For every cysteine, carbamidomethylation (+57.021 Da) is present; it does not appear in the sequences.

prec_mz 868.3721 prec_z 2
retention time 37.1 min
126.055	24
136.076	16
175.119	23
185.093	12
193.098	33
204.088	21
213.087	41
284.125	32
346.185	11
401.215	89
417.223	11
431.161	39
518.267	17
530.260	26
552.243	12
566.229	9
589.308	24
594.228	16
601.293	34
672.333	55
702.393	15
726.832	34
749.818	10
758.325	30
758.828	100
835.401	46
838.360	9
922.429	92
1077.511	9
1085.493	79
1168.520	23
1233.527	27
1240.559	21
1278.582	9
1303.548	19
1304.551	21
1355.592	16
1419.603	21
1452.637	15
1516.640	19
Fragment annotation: 175.119 is y1+ +R; 401.215 is y3+ +PE; 530.260 is y4+ +E; 601.293 is y5+ +A; 672.333 is y6+ +A; 835.401 is y7+ +Y; 922.429 is y8+ +S; 1085.493 is y9+ +Y; 1303.548 is y11+ +AM[+15.9949]; 758.325 is y13++ +PD; 749.818 is y13-NH3++; 193.098 is a2+; 185.093 is int PD-CO; 213.087 is int PD; 284.125 is int PDA; 431.161 is int PDAM[+15.9949]; 594.228 is int PDAM[+15.9949]Y; 136.076 is imm(Y); 1304.551 is y11+ 13C
Top candidate: GYPDAM[+15.9949]YSYAAEPER, probable, 90%
Modified residues: oxidation on M6 | Formula: C76H106N18O27S | Precursor error: +5.8 ppm | Intensity explained: 61% | Backbone bonds with an ion: 10 of 14 | Protein: CENP-V/GFA domain-containing protein (SMACR_06832, A0A8S8ZPA1) | Position in protein: 219-233 | Neutral mass: 1734.730 Da | Residues the ladder does not order: G1-Y2, P3-D4, A5-M6, P13-E14

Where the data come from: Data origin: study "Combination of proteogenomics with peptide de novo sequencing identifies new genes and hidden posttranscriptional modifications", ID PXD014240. In terms of species, the sample is from Sordaria macrospora. Recorded for this sample: strain: R19027 (wild type); genotype: wild type; genome: PRJNA391581; material: mycelium; time: 7 days; medium: BMM liquid medium; method: trypsin digestion, pH 8. Peptides were generated by digestion with trypsin.